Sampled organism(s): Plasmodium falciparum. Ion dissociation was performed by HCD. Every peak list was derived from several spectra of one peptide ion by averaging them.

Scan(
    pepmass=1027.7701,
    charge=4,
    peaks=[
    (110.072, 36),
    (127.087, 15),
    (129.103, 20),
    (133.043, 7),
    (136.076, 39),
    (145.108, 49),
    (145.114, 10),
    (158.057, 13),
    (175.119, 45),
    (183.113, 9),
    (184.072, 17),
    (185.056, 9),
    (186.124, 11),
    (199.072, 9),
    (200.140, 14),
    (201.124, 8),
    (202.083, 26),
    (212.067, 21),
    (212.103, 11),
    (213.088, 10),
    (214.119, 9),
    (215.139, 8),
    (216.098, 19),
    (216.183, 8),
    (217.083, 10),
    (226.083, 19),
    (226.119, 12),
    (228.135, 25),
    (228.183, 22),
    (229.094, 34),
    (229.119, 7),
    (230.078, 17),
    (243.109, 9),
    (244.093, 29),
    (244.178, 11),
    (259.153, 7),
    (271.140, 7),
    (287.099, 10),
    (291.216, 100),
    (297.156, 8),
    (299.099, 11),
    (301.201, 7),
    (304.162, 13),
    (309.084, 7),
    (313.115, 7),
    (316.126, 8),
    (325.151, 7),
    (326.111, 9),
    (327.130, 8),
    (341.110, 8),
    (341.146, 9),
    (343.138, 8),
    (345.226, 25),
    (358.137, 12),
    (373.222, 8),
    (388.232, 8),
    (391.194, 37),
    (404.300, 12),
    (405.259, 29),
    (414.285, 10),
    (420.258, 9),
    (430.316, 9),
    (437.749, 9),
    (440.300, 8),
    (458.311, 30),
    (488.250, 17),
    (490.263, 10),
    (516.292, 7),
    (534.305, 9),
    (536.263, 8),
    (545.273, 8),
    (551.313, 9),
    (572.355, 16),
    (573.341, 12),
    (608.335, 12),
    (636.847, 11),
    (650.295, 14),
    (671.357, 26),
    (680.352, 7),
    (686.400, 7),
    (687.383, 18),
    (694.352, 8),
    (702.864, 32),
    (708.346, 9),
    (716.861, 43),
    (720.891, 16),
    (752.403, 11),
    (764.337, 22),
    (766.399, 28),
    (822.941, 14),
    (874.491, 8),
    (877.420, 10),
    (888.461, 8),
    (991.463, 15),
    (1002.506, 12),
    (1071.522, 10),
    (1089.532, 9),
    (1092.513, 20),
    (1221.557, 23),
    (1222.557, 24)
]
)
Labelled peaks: 291.216 y1 +K(+144.10), 405.259 y2 +N, 534.305 y3 +E, 373.222 b2 +(+144.10)-ID, 488.250 b3 +D, 874.491 b5 +NK(+144.10), 437.749 b5(2+), 551.313 b7(2+) +IN, 608.335 b8(2+) +N, 636.847 b9(2+) +G, 716.861 b10(2+) +C(+57.02), 766.399 b11(2+) +V, 822.941 b12(2+) +L, 388.232 y2-NH3, 516.292 y3-H2O, 708.346 b10-NH3(2+), 345.226 a2, 133.043 imm(C(cam)), 145.108 intact tag
ID: (+144.10)-IDDNK(+144.10)INNGC(+57.02)VLINSETLENEEEQQNK(+144.10)ENK(+144.10) 0.90
Modifications: an iTRAQ 4-plex tag on the N-terminus, an iTRAQ 4-plex tag on K5, carbamidomethylation on C10, an iTRAQ 4-plex tag on K27 and an iTRAQ 4-plex tag on K30
Elemental formula: C159[13C]12H283N47[15N]4O63S
Bonds covered: 12 of 29
Stretches of unproven order: I1-D2, N4-K5, I6-N7, I13-K27